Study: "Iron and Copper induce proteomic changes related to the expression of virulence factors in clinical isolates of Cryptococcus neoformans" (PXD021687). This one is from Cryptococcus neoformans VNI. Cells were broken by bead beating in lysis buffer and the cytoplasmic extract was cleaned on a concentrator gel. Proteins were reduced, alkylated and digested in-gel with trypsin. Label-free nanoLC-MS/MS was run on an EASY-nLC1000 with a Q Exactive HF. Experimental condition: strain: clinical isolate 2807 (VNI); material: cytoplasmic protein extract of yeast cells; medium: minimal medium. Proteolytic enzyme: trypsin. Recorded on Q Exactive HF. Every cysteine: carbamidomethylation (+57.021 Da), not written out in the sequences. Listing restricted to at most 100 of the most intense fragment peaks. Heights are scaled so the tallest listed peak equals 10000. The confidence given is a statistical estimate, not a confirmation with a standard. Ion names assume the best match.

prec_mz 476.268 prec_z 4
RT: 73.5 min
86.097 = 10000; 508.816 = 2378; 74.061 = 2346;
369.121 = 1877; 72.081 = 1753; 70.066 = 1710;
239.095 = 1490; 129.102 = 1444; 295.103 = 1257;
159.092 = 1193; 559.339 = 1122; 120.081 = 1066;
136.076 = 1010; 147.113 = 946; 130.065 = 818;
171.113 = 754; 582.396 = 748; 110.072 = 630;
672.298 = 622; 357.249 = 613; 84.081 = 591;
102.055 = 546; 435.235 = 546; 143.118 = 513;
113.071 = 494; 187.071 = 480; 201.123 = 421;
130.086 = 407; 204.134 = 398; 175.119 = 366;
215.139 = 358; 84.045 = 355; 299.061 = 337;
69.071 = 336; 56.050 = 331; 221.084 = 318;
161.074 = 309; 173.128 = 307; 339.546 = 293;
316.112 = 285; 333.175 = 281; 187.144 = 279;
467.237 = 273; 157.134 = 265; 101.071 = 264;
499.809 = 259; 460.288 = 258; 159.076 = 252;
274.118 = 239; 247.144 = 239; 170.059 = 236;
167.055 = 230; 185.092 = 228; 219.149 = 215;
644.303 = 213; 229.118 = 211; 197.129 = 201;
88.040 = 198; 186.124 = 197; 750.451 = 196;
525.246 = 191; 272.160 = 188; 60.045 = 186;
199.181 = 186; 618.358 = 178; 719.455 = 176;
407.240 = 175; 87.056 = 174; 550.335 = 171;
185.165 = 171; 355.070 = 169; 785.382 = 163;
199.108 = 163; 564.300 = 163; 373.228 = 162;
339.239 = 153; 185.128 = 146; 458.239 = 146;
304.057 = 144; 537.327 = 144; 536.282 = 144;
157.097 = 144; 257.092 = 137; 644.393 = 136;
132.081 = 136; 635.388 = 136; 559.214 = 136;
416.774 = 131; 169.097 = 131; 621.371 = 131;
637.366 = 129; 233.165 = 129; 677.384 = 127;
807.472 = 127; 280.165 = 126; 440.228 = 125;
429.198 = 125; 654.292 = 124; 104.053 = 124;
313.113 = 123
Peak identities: 147.113 is y1 | 74.061 is y1^2 | 357.249 is y3 | 582.396 is y5 | 719.455 is y6 | 416.774 is y7^2 | 460.288 is y8^2 | 508.816 is y9^2 | 339.546 is y9^3 | 559.339 is y10^2 | 373.228 is y10^3 | 644.393 is y12^2 | 171.113 is b2 | 429.198 is b4 | 672.298 is b6 | 785.382 is b7 | 129.102 is y1-H2O | 130.086 is y1-NH3 | 339.239 is y3-H2O | 499.809 is y9-H2O^2 | 550.335 is y10-H2O^2 | 635.388 is y12-H2O^2 | 654.292 is b6-H2O | 143.118 is a2 | 272.160 is a3 | 644.303 is a6 | 157.097 is PS-CO internal | 159.076 is GE-CO internal | 173.128 is SL-CO internal | 185.092 is PS internal | 187.071 is GE internal | 187.144 is IT-CO internal | 197.129 is IT-H2O internal | 199.108 is TP internal | 201.123 is SL internal | 215.139 is IT internal | 316.112 is GEE internal | 435.235 is PSLH internal | 458.239 is WGIT internal | 60.045 is S immonium | 70.066 is P immonium | 84.045 is E-H2O immonium | 84.081 is K-NH3 immonium | 86.097 is L/I immonium | 102.055 is E immonium | 110.072 is H immonium | 159.092 is W immonium
Peptide candidates:
  IGEEWGITPSLHPKPLK, firm, 99%
PTMs: none
Elemental formula: C89H140N22O24
Theoretical neutral mass: 1901.0411 Da
Share of listed intensity explained: 64%
Cleavages seen: 12 of 16
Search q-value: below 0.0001
Protein match: Glutamine synthetase (CNAG_00457, J9VJ14)
Organism: Cryptococcus neoformans
Measured neutral mass: 1901.043 Da
Order not fixed by the main ion series: I1-G2, P13-K14, P15-L16